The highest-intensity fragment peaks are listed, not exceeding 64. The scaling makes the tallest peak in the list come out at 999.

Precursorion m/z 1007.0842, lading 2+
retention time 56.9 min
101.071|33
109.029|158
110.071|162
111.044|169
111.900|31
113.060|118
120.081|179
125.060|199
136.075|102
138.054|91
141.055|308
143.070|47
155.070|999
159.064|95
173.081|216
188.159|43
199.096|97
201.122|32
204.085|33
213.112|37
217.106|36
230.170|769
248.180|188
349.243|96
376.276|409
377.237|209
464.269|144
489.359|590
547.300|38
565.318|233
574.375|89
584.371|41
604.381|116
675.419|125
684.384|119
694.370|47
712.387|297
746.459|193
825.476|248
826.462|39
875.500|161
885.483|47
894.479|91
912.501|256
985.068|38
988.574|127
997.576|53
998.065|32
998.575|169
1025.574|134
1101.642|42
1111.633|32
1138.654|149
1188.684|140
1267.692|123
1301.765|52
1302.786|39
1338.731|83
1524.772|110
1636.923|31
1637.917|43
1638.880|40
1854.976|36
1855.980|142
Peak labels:
imm F: 120.081
int. LS: 201.122
tag ion: 230.170
a1+: 349.243
y1+: 376.276
b1+: 377.237
b2+: 464.269
y2+: 489.359
b3-H2O+: 547.300
b3+: 565.318
y3+: 604.381
y4+: 675.419
a4+: 684.384
b4-H2O+: 694.370
b4+: 712.387
y5+: 746.459
b5+: 825.476
y6+: 875.500
b6-H2O+: 894.479
b6+: 912.501
y7+: 988.574
parent-H2O++: 998.065
parent-NH3++: 998.575
b7+: 1025.574
b8+: 1138.654
y9+: 1188.684
b9+: 1267.692
y10+: 1301.765
b10+: 1338.731
y13+: 1636.923
b13+: 1637.917
First choice: (tmt)-FSTFLSLLEAADLK(tmt)
Match probability: 0.99
Could also be: none
PTMs: a TMT 6/10/11-plex tag on the N-terminus and a TMT 6/10/11-plex tag on K14
Chemical formula: C89[13C]8H155N17[15N]2O26
Calculated monoisotopic mass: 2012.1600 Da
Bond coverage: 13 of 13
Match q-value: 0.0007
Neutral mass: 2012.154 Da
Order taken from the database: none

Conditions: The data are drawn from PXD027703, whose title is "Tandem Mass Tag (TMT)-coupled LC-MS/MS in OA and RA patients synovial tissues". Sample organism: Homo sapiens. Experimental condition: run type: fraction series; material: synovial tissue; mixed groups: rheumatoid arthritis pools and osteoarthritis pools; extract: high pH reversed-phase peptide fraction. Digestion was done with trypsin. The instrument was Q Exactive, and the fragmentation method was HCD.